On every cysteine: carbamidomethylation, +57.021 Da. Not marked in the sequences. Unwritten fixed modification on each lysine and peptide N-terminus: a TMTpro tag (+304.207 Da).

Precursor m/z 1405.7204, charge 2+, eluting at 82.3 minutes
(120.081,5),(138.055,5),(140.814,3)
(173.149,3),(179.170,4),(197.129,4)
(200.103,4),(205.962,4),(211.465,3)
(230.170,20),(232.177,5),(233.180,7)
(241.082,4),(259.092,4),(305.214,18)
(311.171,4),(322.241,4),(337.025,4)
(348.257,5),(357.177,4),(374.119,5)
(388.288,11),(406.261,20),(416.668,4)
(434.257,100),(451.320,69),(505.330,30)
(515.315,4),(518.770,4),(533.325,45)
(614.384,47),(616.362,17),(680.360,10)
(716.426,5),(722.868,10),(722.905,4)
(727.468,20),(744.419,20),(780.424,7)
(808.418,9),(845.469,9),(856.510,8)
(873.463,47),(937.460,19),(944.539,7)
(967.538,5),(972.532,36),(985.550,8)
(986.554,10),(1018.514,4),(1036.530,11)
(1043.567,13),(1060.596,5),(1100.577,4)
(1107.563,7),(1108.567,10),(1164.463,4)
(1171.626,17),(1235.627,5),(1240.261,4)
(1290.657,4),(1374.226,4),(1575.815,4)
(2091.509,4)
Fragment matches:
* 451.320 = y1
* 614.384 = y2
* 727.468 = y3
* 856.510 = y4
* 985.550 = y5
* 1100.577 = y6
* 1575.815 = y10
* 434.257 = b1
* 533.325 = b2
* 680.360 = b3
* 808.418 = b4
* 937.460 = b5
* 1036.530 = b6
* 1107.563 = b7
* 1235.627 = b8
* 967.538 = y5-H2O
* 722.868 = y9-H2O++
* 515.315 = b2-H2O
* 616.362 = b3-CH4SO
* 744.419 = b4-CH4SO
* 873.463 = b5-CH4SO
* 972.532 = b6-CH4SO
* 1018.514 = b6-H2O
* 1043.567 = b7-CH4SO
* 1171.626 = b8-CH4SO
* 406.261 = a1
* 505.330 = a2
* 780.424 = a4
* 200.103 = int. AQ
* 241.082 = int. EE-H2O
* 259.092 = int. EE
* 357.177 = int. QEV
* 374.119 = int. DEE
* 120.081 = immonium F
* 305.214 = whole tag
* 986.554 = y5 isotope
Potential peptides: {"EVM[Oxidation]QEVAQLSQFDEELYK": "almost certain"}
Molecular formula: C112[13C]14H198N24[15N]4O41S
Monoisotopic mass: 2809.4341 Da
Mass error: -2.8 ppm
Intensity explained: 81%
Cleavages seen: 14 of 17
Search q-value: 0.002
Protein's organism: Rattus norvegicus
Residues the ladder does not order: L9-F12

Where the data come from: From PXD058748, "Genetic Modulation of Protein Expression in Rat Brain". The biological material was derived from Rattus norvegicus. Sample details: material: whole brain. Digestion protease: trypsin. The measurements used Orbitrap Fusion as the mass spectrometer and HCD for fragmentation.